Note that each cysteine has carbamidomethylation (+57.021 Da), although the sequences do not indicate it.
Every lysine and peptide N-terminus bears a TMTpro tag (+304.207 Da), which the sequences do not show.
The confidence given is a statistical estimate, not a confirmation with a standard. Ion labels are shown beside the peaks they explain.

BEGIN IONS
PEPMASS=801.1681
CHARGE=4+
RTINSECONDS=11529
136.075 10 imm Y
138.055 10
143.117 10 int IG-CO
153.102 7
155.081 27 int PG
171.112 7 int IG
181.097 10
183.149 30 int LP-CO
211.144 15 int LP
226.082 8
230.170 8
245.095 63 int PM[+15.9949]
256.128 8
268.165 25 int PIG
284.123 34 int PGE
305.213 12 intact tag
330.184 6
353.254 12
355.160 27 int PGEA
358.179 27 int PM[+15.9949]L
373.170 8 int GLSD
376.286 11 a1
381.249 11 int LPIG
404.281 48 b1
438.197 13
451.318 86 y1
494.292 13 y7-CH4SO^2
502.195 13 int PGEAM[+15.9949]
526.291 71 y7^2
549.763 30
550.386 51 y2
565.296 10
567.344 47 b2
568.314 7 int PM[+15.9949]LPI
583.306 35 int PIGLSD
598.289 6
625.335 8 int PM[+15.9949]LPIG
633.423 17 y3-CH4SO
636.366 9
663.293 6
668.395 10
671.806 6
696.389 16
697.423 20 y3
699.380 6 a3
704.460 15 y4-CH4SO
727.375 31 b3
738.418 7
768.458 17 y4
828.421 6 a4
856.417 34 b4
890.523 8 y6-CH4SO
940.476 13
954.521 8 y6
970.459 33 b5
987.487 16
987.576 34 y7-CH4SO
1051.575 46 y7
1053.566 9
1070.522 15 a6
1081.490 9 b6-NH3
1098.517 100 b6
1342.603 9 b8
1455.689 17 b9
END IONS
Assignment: VYCENQPM[+15.9949]LPIGLSDIPGEAM[+15.9949]VK (confidence 0.99)
Chemical formula: C128[13C]14H231N29[15N]4O43S3; Theoretical neutral mass: 3200.6417 Da; Mass error: +0.5 ppm; Cleavages seen: 14 of 22; Source protein: Casein kinase II subunit beta (CSNK2B, P67870); Location: 112-134; Measured neutral mass: 3200.643 Da; Residues whose order the peaks leave open: P7-M8, P10-I16, G18-E19

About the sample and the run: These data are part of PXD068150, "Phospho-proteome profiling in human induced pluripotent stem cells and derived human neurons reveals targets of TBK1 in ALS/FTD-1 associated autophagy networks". Organism(s): Homo sapiens. The sample was digested using trypsin. Fragment ions were generated by HCD.